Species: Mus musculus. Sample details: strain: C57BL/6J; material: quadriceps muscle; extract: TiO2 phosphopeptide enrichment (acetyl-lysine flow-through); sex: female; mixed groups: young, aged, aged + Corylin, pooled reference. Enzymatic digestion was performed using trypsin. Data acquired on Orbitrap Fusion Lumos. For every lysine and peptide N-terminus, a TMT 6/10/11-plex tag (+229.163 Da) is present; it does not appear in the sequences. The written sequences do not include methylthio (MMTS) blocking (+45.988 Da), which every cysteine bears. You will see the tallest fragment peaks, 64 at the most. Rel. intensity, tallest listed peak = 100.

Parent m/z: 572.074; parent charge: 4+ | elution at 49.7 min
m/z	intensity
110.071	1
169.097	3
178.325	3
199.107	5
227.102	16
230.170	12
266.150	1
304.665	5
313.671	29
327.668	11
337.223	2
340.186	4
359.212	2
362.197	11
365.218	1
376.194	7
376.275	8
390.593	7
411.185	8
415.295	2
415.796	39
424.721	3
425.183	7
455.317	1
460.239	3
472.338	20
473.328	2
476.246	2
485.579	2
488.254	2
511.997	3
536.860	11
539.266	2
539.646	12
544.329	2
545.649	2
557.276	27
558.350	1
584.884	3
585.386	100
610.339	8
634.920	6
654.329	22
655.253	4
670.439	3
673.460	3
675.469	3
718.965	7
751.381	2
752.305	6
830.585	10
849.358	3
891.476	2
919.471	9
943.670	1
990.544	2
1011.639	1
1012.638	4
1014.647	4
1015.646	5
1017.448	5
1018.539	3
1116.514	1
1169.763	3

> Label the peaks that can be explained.
376.275 is y(1), 830.585 is y(3), 415.796 is y(3)(2+), 943.670 is y(4), 472.338 is y(4)(2+), 536.860 is y(5)(2+), 1169.763 is y(6), 585.386 is y(6)(2+), 390.593 is y(6)(3+), 634.920 is y(7)(2+), 670.439 is y(8)(2+), 718.965 is y(9)(2+), 511.997 is y(10)(3+), 359.212 is b(1), 488.254 is b(2), 655.253 is b(3), 752.305 is b(4), 849.358 is b(5), 1017.448 is b(7), 1116.514 is b(8), 557.276 is b(3)-H3PO4, 654.329 is b(4)-H3PO4, 751.381 is b(5)-H3PO4, 919.471 is b(7)-H3PO4, 1018.539 is b(8)-H3PO4, 169.097 is internal-PA, 199.107 is internal-PE-CO, 227.102 is internal-PE, 266.150 is internal-PPA, 340.186 is internal-PEI, 365.218 is internal-PPAV, 455.317 is internal-PK, 230.170 is tag ion

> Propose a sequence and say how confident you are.
#1 EES(+79.97)PPPAVPEIPKK, 99%

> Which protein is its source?
Titin (Ttn, A2ASS6), residues 10279 to 10292.

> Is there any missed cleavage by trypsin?
Cleavage did not occur after K13; the total is 1.

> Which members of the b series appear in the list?
b1, b2, b3, b4, b5, b7 and b8.